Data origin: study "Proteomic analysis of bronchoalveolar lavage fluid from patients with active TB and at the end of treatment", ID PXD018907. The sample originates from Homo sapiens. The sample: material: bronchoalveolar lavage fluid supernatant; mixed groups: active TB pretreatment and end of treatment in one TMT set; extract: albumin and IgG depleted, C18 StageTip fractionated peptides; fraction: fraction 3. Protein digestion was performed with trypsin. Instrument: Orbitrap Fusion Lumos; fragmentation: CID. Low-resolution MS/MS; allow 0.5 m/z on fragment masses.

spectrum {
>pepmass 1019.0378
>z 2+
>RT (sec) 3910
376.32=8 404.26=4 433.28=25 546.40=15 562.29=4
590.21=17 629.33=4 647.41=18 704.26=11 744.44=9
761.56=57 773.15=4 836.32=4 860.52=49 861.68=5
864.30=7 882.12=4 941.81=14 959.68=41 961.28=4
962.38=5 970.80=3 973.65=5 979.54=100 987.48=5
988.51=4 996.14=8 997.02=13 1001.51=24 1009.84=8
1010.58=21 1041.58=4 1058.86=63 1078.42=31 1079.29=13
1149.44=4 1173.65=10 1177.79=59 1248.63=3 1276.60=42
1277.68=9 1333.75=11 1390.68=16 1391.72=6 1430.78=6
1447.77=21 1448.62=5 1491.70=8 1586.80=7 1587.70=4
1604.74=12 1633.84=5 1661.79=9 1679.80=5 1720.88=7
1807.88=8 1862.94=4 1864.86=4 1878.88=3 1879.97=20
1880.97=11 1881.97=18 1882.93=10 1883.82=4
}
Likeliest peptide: [+229.1629]-SSGENC[+57.0215]DVVVNTLGK[+229.1629] [very high]
Modifications: a TMT 6/10/11-plex tag on the N-terminus, carbamidomethylation on C6 and a TMT 6/10/11-plex tag on K15; Elemental formula: C79[13C]8H147N21[15N]2O30S; Calculated mass: 2036.0614 Da; Precursor error: -0.2 ppm; Bond coverage: 13 of 14; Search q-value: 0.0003; Species: Homo sapiens; Measured neutral mass: 2036.061 Da; Cleavage: one end was not made by the enzyme; Residues whose order the peaks leave open: G3-E4
Peak assignments: 376.32 is y1, 546.40 is y3, 647.41 is y4, 761.56 is y5, 860.52 is y6, 959.68 is y7, 1058.86 is y8, 1173.65 is y9, 1333.75 is y10, 1447.77 is y11, 1720.88 is y14, 404.26 is b2, 590.21 is b4, 704.26 is b5, 864.30 is b6, 979.54 is b7, 1078.42 is b8, 1276.60 is b10, 1390.68 is b11, 1491.70 is b12, 1604.74 is b13, 1661.79 is b14, 629.33 is y4-H2O, 744.44 is y5-NH3, 1041.58 is y8-NH3, 1430.78 is y11-NH3, 961.28 is b7-H2O, 962.38 is b7-NH3, 1586.80 is b13-H2O, 562.29 is a4, 836.32 is a6, 1149.44 is a9, 1248.63 is a10, 433.28 is y2 or a3, 861.68 is y6 M+1, 1079.29 is b8 M+1, 1277.68 is b10 M+1, 1391.72 is b11 M+1, 1448.62 is y11 M+1